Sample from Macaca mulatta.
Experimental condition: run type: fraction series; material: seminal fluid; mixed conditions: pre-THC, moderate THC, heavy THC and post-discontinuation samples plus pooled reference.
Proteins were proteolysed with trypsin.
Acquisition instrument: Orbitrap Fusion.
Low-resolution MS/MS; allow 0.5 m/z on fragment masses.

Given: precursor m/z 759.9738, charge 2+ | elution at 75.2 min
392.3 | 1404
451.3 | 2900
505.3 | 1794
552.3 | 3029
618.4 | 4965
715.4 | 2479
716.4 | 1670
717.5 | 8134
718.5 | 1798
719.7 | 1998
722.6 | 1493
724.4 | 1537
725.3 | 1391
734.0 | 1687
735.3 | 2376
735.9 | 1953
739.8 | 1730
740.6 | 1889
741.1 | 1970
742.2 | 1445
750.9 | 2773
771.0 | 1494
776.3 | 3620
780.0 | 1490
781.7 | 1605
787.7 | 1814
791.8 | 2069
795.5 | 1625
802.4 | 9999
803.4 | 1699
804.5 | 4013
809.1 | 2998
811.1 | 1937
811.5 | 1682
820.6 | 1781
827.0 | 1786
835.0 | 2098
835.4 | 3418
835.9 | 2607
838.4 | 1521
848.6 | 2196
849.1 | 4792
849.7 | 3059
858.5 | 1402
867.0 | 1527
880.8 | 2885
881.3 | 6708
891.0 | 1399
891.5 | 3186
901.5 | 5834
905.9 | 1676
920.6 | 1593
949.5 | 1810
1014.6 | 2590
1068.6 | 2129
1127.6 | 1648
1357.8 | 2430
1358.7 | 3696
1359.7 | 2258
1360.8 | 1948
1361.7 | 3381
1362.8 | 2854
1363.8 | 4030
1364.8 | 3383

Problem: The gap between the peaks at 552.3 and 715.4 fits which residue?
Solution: Gap of 163.1 observed, consistent with residue mass 163.1 for tyrosine (Y).

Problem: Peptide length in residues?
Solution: The peptide is 8 residues long.

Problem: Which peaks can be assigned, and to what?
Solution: 451.3 -> y1 +K(tmtpro); 552.3 -> y2 +T; 715.4 -> y3 +Y; 802.4 -> y4 +S; 901.5 -> y5 +V; 1014.6 -> y6 +L; 1127.6 -> y7 +L; 392.3 -> b1 +(tmtpro)-S; 505.3 -> b2 +L; 618.4 -> b3 +L; 717.5 -> b4 +V; 804.5 -> b5 +S; 1068.6 -> b7 +YT; 949.5 -> b6-H2O; 750.9 -> precursor-H2O++; 718.5 -> b4 M+1; 803.4 -> y4 M+1

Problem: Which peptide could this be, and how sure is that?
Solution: (tmtpro)-SLLVSYTK(tmtpro) (0.99)

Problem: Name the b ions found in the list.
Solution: b1, b2, b3, b4, b5 and b7.

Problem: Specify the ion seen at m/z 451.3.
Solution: At m/z 451.3 the ion is y1, which denotes the last residue (K), charge 1+.